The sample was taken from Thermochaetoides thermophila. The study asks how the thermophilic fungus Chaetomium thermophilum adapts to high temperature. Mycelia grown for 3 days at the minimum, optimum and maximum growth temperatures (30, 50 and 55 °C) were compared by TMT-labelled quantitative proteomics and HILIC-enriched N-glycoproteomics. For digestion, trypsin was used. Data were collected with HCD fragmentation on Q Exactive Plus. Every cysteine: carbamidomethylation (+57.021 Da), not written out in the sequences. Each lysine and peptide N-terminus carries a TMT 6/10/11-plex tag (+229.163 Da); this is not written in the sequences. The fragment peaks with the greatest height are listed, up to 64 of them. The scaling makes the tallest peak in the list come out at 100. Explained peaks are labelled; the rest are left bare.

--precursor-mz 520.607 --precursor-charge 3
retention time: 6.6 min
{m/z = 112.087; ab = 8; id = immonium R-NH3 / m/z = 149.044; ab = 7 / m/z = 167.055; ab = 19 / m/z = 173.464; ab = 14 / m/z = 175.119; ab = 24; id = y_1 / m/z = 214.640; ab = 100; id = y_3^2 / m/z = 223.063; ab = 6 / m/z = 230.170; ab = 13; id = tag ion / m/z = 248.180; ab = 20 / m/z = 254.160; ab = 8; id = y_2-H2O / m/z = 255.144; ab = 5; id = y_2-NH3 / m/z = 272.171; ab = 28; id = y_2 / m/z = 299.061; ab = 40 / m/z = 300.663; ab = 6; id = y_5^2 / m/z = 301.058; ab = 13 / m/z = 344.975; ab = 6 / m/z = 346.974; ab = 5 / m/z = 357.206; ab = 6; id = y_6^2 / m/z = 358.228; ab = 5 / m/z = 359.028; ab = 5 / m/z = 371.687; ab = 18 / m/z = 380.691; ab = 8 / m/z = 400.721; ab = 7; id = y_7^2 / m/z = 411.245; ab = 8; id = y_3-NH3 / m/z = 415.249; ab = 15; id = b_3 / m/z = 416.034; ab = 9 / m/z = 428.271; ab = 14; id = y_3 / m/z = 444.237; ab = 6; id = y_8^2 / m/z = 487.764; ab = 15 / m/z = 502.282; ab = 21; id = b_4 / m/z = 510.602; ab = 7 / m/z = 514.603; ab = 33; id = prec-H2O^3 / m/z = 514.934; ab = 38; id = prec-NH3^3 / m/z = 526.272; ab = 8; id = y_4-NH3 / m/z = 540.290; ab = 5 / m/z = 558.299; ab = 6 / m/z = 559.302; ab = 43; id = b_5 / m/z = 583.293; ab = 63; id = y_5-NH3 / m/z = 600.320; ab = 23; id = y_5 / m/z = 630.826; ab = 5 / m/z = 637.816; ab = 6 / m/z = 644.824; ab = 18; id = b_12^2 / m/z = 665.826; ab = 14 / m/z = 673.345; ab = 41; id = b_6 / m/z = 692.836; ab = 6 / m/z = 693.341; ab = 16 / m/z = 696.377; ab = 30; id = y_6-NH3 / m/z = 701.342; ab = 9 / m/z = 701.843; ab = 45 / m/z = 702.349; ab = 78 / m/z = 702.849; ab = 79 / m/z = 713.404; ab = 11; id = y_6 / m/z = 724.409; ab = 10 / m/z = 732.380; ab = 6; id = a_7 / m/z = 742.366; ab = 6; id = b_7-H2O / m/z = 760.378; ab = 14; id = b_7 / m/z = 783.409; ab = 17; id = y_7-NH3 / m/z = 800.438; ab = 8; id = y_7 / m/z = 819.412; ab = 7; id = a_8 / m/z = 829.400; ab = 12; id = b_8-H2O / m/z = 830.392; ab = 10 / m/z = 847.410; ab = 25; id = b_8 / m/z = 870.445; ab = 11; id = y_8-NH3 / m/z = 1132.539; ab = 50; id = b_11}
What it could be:
  GGASGNSSLGDRPR | high
Modifications: only the fixed ones
Molecular formula: C59[13C]4H107N22[15N]O23
Theoretical neutral mass: 1558.8015 Da
Matched intensity: 60%
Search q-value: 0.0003